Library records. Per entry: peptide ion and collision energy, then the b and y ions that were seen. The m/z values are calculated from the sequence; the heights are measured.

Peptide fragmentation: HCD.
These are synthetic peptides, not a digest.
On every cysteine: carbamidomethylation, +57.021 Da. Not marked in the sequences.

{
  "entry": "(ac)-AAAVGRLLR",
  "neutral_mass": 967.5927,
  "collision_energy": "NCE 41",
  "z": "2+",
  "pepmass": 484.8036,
  "MZ": [175.119,185.092,256.129,279.198,288.203,307.708,355.198,357.243,392.761,401.287,412.219,428.280,557.388,568.320,614.410,681.404,713.478,784.515,794.488,855.552],
  "I": [719,999,609,20,50,60,60,50,80,110,20,120,60,200,70,120,70,40,100,20],
  "assignment": ["y1","b2","b3","y4++","y2","y5++","b4","y6++","y7++","y3","b5","y8++","y4","b6","y5","b7","y6","y7","b8","y8"]
}

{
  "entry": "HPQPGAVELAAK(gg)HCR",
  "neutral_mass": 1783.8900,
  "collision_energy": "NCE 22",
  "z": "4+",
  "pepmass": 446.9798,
  "MZ": [175.119,230.619,235.119,259.130,294.648,335.150,344.182,363.178,393.195,399.877,408.704,423.556,428.714,472.209,474.914,485.256,517.252,549.777,588.289,599.311,634.830,663.341,687.357,711.867,714.346,785.384,816.400,856.421],
  "I": [30,40,50,160,160,20,30,210,60,130,20,20,300,30,100,539,260,999,609,400,200,70,160,30,30,30,80,30],
  "assignment": ["y1","b4++","b2","b5++","b6++","y2","b7++","b3","y5++","y9+++","b8++","y10+++","y6++","y3","y12+++","y7++","b5","y8++","b6","y9++","y10++","y11++","b7","y12++","y4","y5","b8","y6"]
}

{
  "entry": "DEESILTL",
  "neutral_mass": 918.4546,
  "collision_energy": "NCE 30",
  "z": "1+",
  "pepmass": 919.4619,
  "MZ": [233.150,245.077,346.234,374.119,461.151,574.235,687.320,788.367],
  "I": [152,999,65,652,803,152,65,43],
  "assignment": ["y2","b2","y3","b3","b4","b5","b6","b7"]
}

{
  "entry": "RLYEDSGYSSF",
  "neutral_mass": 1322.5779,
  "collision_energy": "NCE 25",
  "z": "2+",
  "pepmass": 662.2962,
  "MZ": [166.086,253.118,340.150,433.256,492.725,503.214,536.241,562.298,579.757,677.325,764.357,821.379,984.442,1071.474,1158.506],
  "I": [649,749,200,50,60,20,140,60,30,100,170,609,999,799,400],
  "assignment": ["y1","y2","y3","b3","b8++","y4","b9++","b4","b10++","b5","b6","b7","b8","b9","b10"]
}

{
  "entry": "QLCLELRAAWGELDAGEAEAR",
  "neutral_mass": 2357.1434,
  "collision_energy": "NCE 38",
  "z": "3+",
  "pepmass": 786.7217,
  "MZ": [175.119,242.150,246.156,375.199,402.181,446.236,575.278,632.300,703.337,801.387,818.364,857.929,922.450,931.448,978.992,1055.567,1059.008,1060.491,1117.512,1303.591,1374.628,1427.710,1445.666],
  "I": [519,140,619,50,80,390,50,450,999,60,500,120,90,230,90,50,280,80,240,110,70,40,90],
  "assignment": ["y1","b2","y2","y3","b3","y4","y5","y6","y7","y15++","y8","y16++","y17++","y9","y18++","b9","y19++","y10","y11","y12","y13","b12","y14"]
}

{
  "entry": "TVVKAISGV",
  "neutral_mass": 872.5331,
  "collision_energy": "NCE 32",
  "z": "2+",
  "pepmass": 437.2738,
  "MZ": [118.086,175.108,201.123,262.140,300.192,375.224,446.261,499.324,574.356,612.408,673.424,699.440,756.461,772.493],
  "I": [340,380,619,240,50,50,80,310,310,70,999,30,40,40],
  "assignment": ["y1","y2","b2","y3","b3","y4","y5","b5","y6","b6","y7","b7","b8","y8"]
}

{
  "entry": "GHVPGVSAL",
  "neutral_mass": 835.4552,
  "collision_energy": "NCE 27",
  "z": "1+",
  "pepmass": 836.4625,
  "MZ": [195.088,294.156,448.230,543.314,547.299,634.331,642.382,705.368],
  "I": [100,210,20,999,110,20,100,40],
  "assignment": ["b2","b3","b5","y6","b6","b7","y7","b8"]
}

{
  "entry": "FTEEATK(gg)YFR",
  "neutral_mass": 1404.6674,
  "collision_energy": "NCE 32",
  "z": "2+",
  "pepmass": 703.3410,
  "MZ": [175.119,249.123,322.187,378.166,414.722,450.240,461.219,485.251,507.209,514.762,578.246,579.283,629.807,727.389,828.436,899.473,1028.516,1084.495,1157.559,1258.606],
  "I": [250,320,260,80,40,40,20,430,80,20,20,40,90,380,809,999,869,20,989,230],
  "assignment": ["y1","b2","y2","b3","y5++","y6++","b7++","y3","b4","y7++","b5","y8++","y9++","y4","y5","y6","y7","b8","y8","y9"]
}

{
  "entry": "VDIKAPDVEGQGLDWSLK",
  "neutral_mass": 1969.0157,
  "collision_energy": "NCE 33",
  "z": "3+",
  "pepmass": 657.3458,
  "MZ": [147.113,215.103,260.197,328.187,347.229,370.203,419.737,456.282,484.258,527.319,533.308,605.309,624.372,648.335,722.359,739.398,761.419,818.441,838.467,946.499,967.509,1003.521,1024.531,1132.563,1443.711],
  "I": [170,250,140,80,340,50,20,80,50,340,450,20,70,420,20,500,190,999,410,60,70,470,50,70,20],
  "assignment": ["y1","b2","y2","b3","y3","b7++","b8++","b4","b9++","b5","y4","b12++","b6","y5","y13++","b7","y6","y7","b8","y8","b9","y9","b10","y10","y13"]
}

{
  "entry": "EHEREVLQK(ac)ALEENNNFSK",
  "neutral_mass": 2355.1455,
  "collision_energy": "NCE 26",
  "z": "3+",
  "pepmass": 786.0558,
  "MZ": [147.113,234.145,267.109,381.213,447.227,495.256,511.257,596.309,631.828,668.331,688.370,723.342,732.360,752.891,780.363,817.413,852.385,893.448,981.427,1021.506,1045.529,1094.511,1165.548,1335.654],
  "I": [180,60,60,60,60,50,90,999,989,60,210,220,50,90,300,80,370,230,599,300,180,500,350,60],
  "assignment": ["y1","y2","b2","y3","b7++","y4","b8++","b9++","b10++","y11++","b11++","y6","y12++","b12++","b6","b13++","y7","b7","y8","b8","y17++","y9","y10","y11"]
}